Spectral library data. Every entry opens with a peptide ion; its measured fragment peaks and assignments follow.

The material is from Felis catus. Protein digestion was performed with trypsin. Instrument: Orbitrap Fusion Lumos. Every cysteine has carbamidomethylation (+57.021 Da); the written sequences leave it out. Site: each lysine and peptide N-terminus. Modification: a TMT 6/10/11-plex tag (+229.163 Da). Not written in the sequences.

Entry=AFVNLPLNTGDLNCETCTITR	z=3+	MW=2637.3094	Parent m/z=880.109
# Mass;Relative;assignment
101.0707;4.93;
110.0709;40.37;
120.0805;12.48;imm(F)
136.0754;16.51;
175.1185;13.01;y1
178.2391;8.86;
183.1487;12.77;int(LP-CO)
201.1231;5.20;int(DL-CO)
211.1436;8.74;int(LP)
216.0975;6.68;int(NT)
229.1171;4.30;int(DL)
230.1698;30.69;cleaved tag
245.0760;7.35;
248.1792;4.97;
256.0916;4.28;
272.1709;11.98;
273.2110;5.07;a1
276.1661;11.91;y2
301.2066;11.24;b1
308.6656;6.29;
325.1867;11.11;int(NLP)
376.2755;30.09;
387.7387;4.37;
388.1462;5.79;int(NTGD)
420.2797;4.42;a2
448.2751;20.56;b2
490.2967;6.17;y4
519.3479;4.79;a3
547.3439;16.66;b3
548.3244;8.06;
588.2590;29.46;
598.2834;5.64;int(PLNTGD)
633.3910;6.50;a4
637.7950;10.74;
638.2947;12.46;
650.3283;14.61;y5
652.3177;5.17;
661.3875;100.00;b4
687.8292;9.58;
746.4757;21.55;a5
751.3759;22.23;y6
751.8527;6.29;
752.3569;11.07;
752.8527;11.99;
774.4701;92.30;b5
776.4319;6.43;
786.8613;7.43;
795.8671;4.63;
909.9198;15.46;
973.9360;5.38;
974.4419;9.91;
984.6068;14.73;b7
1035.5264;7.61;
1040.4485;21.19;y8
1098.6381;5.39;
1137.4666;6.48;y9-NH3
1154.4910;28.68;y9
1164.5758;6.88;
1175.5250;5.62;
1233.6559;5.87;
1234.6648;6.05;
1267.5703;12.65;y10
1382.5984;6.62;y11
1439.6246;14.00;y12
Certainty: near certain